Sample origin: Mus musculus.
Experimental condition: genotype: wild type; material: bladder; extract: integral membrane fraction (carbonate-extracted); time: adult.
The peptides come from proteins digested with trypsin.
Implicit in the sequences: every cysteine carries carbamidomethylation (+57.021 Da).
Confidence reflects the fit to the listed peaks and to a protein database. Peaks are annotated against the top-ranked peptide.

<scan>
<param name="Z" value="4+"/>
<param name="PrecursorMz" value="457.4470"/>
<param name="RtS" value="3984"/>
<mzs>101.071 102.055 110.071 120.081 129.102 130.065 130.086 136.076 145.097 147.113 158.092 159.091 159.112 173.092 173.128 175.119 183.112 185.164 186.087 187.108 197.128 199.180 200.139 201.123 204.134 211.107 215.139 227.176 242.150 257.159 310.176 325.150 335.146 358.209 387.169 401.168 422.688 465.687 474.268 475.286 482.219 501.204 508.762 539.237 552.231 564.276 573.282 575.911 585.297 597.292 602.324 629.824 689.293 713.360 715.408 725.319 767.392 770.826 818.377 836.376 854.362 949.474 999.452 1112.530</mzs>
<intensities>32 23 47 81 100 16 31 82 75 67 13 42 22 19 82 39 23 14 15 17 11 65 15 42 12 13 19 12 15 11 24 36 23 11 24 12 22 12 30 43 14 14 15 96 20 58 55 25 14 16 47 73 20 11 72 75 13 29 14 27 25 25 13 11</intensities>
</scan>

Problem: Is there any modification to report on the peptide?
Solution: Modifications to report: none.

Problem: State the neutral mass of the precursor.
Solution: First m/z − 1.00728, then × 4: 1825.759 Da.

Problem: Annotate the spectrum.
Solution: 102.06 E immonium, 110.07 H immonium, 120.08 F immonium, 136.08 Y immonium, 145.10 a2, 158.09 y1-NH3, 159.09 W immonium, 173.09 b2, 175.12 y1, 335.15 y2, 482.22 y3, 539.24 y4, 552.23 y12+++, 575.91 y13+++, 689.29 y10++, 725.32 y5, 770.83 y11++, 854.36 y6

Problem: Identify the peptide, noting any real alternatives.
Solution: TANYDRDHEWGFCR
Certainty: secure, 99%

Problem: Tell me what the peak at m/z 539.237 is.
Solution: m/z 539.237, ion y4, the last 4 residues (GFCR), charge 1+.

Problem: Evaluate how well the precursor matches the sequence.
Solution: By calculation the m/z is 457.4470, which means an error of -0.1 ppm.